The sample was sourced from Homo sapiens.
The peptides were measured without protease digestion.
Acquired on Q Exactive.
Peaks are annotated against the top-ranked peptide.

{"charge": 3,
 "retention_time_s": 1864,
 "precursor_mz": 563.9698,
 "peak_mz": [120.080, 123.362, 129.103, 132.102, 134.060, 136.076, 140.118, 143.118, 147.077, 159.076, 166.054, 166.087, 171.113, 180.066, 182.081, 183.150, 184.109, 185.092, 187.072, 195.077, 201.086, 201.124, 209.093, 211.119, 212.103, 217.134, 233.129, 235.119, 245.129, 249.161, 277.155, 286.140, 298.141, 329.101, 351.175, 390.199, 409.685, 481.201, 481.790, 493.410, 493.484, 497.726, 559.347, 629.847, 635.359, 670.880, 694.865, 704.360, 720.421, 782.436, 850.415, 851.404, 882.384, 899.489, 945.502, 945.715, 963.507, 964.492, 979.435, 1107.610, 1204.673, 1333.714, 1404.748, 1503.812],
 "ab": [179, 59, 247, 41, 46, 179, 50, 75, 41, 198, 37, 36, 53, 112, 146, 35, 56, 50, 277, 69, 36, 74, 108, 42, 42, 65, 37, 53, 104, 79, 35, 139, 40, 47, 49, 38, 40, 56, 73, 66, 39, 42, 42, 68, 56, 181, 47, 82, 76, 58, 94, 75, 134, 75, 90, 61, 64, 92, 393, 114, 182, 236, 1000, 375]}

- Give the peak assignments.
  147.077 is y1 +Q | 390.199 is y3 +KD | 850.415 is y7 | 963.507 is y8 +L | 1204.673 is y10 +LK | 1333.714 is y11 +E | 1404.748 is y12 +A | 1503.812 is y13 +V | 187.072 is b2 +DA | 286.140 is b3 +V | 159.076 is a2

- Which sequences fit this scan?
  * DAVAELKLNAM(+15.99)KKDQ, probability 99%

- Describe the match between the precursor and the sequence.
  Theory gives m/z 563.9662; the error is then +6.4 ppm.